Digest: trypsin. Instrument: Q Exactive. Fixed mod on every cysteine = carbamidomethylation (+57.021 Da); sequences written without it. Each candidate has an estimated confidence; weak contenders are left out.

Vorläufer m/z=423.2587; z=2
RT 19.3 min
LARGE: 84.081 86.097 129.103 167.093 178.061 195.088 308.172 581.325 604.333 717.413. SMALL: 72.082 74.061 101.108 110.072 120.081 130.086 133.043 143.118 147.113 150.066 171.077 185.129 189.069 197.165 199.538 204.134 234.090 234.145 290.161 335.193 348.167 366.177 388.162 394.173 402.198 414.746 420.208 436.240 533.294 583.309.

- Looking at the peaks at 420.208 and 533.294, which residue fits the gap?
  The residue matching the gap of 113.086 is leucine or isoleucine (L/I), residue mass 113.084.

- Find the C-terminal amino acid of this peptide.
  That is lysine (K).

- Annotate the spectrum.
  84.081 [imm K-NH3]; 86.097 [imm L/I]; 101.108 [a1]; 129.103 [y1-H2O]; 130.086 [y1-NH3]; 147.113 [y1]; 204.134 [y2]; 402.198 [y4-H2O]; 414.746 [precursor-NH3^2]; 420.208 [y4]; 533.294 [y5]; 604.333 [y6]; 717.413 [y7]

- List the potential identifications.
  {"KLALESGK": "99%"}

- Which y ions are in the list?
  y1, y2, y4, y5, y6 and y7.

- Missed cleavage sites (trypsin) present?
  No cut occurred after K1, so the count is 1.